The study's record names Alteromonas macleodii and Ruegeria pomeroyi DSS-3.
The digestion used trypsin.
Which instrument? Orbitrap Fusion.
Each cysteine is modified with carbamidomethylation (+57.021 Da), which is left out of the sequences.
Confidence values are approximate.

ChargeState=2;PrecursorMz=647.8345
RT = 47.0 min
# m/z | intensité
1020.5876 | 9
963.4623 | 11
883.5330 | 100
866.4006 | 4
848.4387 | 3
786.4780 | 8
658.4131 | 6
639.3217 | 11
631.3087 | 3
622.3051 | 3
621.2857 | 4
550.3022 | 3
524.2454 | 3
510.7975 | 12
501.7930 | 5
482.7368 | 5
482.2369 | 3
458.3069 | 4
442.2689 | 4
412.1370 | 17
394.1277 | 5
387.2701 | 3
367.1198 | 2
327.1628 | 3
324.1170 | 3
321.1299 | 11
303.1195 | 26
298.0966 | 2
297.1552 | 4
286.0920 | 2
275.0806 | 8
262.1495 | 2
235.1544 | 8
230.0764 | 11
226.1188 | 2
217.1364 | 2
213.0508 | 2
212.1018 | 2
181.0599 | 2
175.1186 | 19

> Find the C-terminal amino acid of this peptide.
Arginine (R).

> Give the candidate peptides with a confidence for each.
NCHPQTVAVIR (confidence 99%)

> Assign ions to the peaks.
ion	m/z
y8	883.5330
y1	175.1186
b3	412.1370
y9^2	510.7975
p-NH3^2	639.3217
y9	1020.5876
y7	786.4780
b2	275.0806
y6	658.4131
b3-H2O	394.1277
y9-H2O^2	501.7930
y8^2	442.2689
y4	458.3069
y3	387.2701
PQT internal	327.1628
CH internal	298.0966
PQ internal	226.1188

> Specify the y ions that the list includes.
y1, y3, y4, y6, y7, y8 and y9.

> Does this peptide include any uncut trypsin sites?
No missed sites.

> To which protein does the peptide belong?
Glycine dehydrogenase (decarboxylating) (gcvP, Q5LLG8, Ruegeria pomeroyi), residues 179 to 189.